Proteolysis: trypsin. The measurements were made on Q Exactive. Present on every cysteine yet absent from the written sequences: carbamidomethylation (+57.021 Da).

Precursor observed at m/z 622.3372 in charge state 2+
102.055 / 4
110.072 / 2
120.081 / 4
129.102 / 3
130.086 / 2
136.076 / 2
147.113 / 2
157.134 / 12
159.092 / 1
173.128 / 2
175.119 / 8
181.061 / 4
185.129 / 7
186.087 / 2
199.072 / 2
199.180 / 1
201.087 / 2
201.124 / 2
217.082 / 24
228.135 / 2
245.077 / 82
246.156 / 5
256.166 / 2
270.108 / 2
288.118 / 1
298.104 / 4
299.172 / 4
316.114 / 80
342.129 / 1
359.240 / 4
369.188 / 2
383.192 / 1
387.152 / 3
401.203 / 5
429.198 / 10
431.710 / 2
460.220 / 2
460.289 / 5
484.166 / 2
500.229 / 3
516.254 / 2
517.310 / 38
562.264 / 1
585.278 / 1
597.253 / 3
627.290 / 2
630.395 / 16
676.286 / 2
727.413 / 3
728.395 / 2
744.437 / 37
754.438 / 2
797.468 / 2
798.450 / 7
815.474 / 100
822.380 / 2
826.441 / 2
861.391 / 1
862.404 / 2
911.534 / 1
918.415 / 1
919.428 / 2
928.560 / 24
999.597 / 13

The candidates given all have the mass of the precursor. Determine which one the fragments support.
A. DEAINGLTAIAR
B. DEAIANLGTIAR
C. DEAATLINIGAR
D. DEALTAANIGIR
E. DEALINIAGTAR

B, namely DEAIANLGTIAR. Tally of matched b and y ions: 9 for A, 13 for B, 7 for C, 7 for D and 8 for E.

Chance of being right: 0.99
Explained peaks: y8+ 815.474, b2+ 245.077, b3+ 316.114, y5+ 517.310, y7+ 744.437, y9+ 928.560, a2+ 217.082, y6+ 630.395, y10+ 999.597, int. AI-CO 157.134, b4+ 429.198, y1+ 175.119, int. AI 185.129, y8-NH3+ 798.450, a4+ 401.203, y2+ 246.156, y4+ 460.289, b3-H2O+ 298.104, E immonium 102.055, int. IAN 299.172, y3+ 359.240, y7-NH3+ 727.413, b6-NH3+ 597.253, int. AN 186.087, int. EA 201.087, y8-H2O+ 797.468, int. NL 228.135, int. AIA 256.166, a3+ 288.118, y9-NH3+ 911.534